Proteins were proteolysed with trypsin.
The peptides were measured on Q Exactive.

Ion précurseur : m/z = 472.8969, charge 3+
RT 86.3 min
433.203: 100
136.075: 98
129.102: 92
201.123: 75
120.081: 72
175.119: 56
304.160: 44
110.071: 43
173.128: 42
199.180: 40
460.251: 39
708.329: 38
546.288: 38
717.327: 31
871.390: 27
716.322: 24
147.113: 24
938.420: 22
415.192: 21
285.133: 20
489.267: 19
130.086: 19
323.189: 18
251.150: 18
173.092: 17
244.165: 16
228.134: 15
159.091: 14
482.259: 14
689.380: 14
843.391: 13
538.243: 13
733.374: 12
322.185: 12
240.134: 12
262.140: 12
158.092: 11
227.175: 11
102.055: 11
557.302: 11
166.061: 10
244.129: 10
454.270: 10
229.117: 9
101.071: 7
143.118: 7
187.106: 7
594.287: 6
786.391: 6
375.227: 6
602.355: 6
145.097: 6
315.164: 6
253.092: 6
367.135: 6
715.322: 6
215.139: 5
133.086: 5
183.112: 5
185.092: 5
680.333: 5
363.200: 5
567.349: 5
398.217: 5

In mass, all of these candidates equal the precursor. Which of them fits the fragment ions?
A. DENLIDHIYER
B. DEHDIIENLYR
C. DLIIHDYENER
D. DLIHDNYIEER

D fits best. Totals of matched b and y ions: 2 for A, 1 for B, 4 for C and 11 for D.

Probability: 0.99
Labelled peaks:
102.055  immonium E
110.071  immonium H
136.075  immonium Y
158.092  y1-NH3
175.119  y1
199.180  int LI-CO
201.123  a2
227.175  int LI
229.117  b2
240.134  b4^2
251.150  int IH
253.092  int HD
304.160  y2
367.135  int HDN
415.192  y3-H2O
433.203  y3
538.243  y8^2
546.288  y4
594.287  b5
680.333  a6
708.329  b6
871.390  b7
938.420  y7